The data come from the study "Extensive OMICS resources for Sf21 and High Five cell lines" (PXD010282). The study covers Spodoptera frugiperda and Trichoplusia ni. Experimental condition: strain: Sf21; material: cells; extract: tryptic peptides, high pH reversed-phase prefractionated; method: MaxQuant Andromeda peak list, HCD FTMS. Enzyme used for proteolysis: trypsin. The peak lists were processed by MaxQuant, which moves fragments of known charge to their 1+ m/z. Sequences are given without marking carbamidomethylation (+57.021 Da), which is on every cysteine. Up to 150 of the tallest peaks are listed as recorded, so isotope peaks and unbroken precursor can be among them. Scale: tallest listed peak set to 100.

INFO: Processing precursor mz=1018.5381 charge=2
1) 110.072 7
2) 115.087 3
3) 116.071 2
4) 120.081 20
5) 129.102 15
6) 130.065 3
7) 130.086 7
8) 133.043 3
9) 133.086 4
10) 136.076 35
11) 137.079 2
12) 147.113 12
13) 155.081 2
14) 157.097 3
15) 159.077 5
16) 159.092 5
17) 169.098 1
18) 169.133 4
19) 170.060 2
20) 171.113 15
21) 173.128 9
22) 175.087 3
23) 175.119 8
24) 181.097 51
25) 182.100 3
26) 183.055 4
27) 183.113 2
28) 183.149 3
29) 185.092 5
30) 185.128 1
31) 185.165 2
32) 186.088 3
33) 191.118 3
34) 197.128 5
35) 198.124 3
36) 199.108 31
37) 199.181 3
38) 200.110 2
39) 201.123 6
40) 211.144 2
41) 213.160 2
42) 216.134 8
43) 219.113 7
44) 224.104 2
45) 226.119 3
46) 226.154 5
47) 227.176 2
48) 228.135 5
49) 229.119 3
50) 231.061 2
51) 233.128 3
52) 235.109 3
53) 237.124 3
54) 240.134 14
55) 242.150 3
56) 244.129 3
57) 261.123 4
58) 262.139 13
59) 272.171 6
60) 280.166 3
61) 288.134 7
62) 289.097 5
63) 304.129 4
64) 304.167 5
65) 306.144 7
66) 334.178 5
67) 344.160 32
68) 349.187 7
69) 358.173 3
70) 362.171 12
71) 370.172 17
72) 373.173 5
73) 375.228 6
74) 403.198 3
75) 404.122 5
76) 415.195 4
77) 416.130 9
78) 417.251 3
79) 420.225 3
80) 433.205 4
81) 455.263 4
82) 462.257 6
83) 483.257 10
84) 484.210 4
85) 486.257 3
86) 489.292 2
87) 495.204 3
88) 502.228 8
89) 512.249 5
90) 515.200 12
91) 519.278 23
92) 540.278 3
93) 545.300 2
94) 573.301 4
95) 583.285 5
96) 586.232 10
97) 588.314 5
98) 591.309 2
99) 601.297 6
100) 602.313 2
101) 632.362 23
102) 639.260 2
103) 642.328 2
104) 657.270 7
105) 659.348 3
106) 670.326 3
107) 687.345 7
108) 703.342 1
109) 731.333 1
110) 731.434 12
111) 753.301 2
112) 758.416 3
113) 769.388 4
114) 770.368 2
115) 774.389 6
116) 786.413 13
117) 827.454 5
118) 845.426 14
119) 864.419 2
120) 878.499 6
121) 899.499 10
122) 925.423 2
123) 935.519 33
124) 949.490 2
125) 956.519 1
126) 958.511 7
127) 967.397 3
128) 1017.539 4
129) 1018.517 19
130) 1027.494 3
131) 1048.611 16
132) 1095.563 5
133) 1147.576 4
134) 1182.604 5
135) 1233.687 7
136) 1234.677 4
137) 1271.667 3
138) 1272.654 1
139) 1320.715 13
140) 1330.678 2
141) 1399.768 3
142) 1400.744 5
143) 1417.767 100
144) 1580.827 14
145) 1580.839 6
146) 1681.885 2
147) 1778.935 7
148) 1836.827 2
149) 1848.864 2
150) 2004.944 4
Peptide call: ASVPTYPSGQIGFVIGSLDK
Conf.: high, 99%
Modified residues: none
Elemental formula: C93H146N22O29
Calculated monoisotopic mass: 2035.0626 Da
Backbone bonds with an ion: 17 of 19
Observed mass: 2035.062 Da
Specificity: one end was not made by the enzyme
Order taken from the database: A1-S2, G9-Q10
Ion assignments:
120.081	imm. F
129.102	y1-H2O
130.086	y1-NH3
136.076	imm. Y
137.079	imm. Y iso1
147.113	y1
157.097	internal PS-CO
159.077	b2
169.133	internal VP-CO
171.113	internal IG
173.128	internal SL-CO
181.097	internal PT-H2O
182.100	internal PT-H2O iso1
183.113	internal SL-H2O
185.092	internal PS
185.165	internal VI-CO
186.088	internal GQ
197.128	internal VP
199.108	internal PT
200.110	internal PT iso1
201.123	internal SL
213.160	internal VI
229.119	internal LD
233.128	internal YP-CO
240.134	b3-H2O
242.150	internal QI
244.129	y2-H2O
261.123	internal YP
262.139	y2
304.167	internal GFV
344.160	internal PTY-H2O
362.171	internal PTY
370.172	internal PSGQ
373.173	internal GSLD
375.228	y3
417.251	internal IGFV
462.257	y4
483.257	internal PSGQI
519.278	y5
540.278	internal PSGQIG
601.297	b6-H2O
632.362	y6
731.434	y7
878.499	y8
935.519	y9
1048.611	y10
1233.687	y12
1320.715	y13
1399.768	y14-H2O
1400.744	y14-NH3
1417.767	y14
1580.827	y15
1681.885	y16
1778.935	y17